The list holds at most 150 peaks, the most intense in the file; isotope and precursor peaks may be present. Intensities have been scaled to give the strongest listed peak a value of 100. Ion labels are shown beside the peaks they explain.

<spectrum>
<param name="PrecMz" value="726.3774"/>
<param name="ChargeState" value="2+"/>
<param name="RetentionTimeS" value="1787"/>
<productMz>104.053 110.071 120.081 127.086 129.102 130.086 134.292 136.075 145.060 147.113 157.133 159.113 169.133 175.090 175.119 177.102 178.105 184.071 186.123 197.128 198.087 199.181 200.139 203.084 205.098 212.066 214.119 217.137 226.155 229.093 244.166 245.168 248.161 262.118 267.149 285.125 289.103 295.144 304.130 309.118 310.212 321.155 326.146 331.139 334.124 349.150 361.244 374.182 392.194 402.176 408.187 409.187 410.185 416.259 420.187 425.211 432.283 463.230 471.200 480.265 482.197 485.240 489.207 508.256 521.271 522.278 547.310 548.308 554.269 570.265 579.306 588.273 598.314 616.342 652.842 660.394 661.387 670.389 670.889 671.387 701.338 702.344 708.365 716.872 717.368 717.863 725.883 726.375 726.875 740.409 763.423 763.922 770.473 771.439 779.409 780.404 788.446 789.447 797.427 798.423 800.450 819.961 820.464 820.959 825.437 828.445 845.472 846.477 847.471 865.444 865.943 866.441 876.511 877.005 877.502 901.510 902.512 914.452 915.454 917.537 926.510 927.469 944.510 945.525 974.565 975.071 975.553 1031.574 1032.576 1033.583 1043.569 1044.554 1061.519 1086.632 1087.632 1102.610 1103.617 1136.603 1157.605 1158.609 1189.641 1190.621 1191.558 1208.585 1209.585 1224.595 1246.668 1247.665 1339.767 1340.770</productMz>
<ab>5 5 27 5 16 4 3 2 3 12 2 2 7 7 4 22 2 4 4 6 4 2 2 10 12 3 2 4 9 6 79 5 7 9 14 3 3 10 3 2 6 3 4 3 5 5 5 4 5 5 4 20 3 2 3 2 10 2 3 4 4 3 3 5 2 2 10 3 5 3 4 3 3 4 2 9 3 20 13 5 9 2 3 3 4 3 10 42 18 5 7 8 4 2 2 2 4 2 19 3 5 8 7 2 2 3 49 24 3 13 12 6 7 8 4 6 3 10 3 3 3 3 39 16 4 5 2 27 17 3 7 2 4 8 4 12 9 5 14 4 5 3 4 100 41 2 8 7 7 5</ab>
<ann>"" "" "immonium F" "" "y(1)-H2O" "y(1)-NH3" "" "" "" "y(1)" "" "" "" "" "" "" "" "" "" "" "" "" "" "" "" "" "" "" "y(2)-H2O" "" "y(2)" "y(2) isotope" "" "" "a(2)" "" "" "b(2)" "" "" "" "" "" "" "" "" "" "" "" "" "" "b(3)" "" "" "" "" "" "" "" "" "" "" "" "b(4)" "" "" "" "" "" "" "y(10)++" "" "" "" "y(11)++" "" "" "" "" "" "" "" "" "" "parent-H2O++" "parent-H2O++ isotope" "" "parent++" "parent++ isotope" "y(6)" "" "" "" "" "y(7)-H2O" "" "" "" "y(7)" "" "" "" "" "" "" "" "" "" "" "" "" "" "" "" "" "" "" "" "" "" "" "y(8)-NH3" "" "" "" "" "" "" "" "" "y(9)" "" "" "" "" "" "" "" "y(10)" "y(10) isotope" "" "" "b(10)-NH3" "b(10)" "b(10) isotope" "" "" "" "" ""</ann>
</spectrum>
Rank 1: FFNVFGPRQDPK [high, 95%]
Modifications: none
Mass error: +3.1 ppm
Intensity explained: 38%
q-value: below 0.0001
Taxon: Akkermansia muciniphila
Measured neutral mass: 1450.740 Da
Residues whose order the peaks leave open: P7-D10
Probably co-isolated: GFGSASVGQIDALTK, 2+, precursor 725.88. Ions: b(2) 205.098, y(2) 248.161, b(3) 262.118, b(4) 349.150, y(3) 361.244, b(5) 420.187, y(4) 432.283, y(5) 547.310, y(6) 660.394, y(7) 788.446, y(8) 845.472, y(10) 1031.574, y(11) 1102.610, y(12) 1189.641, y(13) 1246.668

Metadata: Source species: Akkermansia muciniphila ATCC BAA-835. Recorded for this sample: strain: MucT (ATCC BAA-835); material: cells; medium: basal medium; treatment: vehicle control; time: 12 h. Proteins were subjected to digestion with trypsin. The instrument was Orbitrap Exploris 480, and the fragmentation method was HCD.